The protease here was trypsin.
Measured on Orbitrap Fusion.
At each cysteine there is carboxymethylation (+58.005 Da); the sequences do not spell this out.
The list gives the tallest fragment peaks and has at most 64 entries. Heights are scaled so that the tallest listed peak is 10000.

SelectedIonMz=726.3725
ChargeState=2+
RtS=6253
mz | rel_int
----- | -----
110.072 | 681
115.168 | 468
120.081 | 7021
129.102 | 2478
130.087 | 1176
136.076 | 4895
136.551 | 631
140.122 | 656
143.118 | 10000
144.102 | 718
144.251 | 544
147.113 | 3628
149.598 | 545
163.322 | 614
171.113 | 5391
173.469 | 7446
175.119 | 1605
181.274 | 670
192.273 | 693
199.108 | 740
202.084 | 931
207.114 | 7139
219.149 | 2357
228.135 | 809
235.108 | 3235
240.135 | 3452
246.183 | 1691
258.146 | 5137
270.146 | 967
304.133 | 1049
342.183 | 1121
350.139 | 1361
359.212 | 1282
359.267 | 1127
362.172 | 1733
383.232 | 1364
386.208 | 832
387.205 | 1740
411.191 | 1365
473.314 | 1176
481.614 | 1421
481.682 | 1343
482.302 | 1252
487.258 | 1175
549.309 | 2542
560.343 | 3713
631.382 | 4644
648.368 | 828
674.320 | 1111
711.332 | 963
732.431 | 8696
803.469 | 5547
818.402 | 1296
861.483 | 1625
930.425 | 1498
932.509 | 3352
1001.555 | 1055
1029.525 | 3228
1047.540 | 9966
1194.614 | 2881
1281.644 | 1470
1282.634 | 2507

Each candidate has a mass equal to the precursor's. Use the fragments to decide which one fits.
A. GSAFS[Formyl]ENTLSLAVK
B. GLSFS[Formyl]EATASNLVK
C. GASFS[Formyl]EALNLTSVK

B

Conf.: 0.90
Assignments: {"143.118": "a2", "1047.540": "y10", "732.431": "y7", "207.114": "int. SF-28", "120.081": "imm(F)", "803.469": "y8", "171.113": "b2", "258.146": "b3", "631.382": "y6", "560.343": "y5", "147.113": "y1", "240.135": "b3-18", "932.509": "y9", "235.108": "int. SF", "1029.525": "y10-18", "1194.614": "y11", "129.102": "y1-18", "387.205": "b4-18", "246.183": "y2", "1281.644": "y12", "350.139": "int. SFS[Formyl]", "130.087": "y1-17", "473.314": "y4", "359.267": "y3", "202.084": "int. SN", "386.208": "int. ASNL", "228.135": "int. NL"}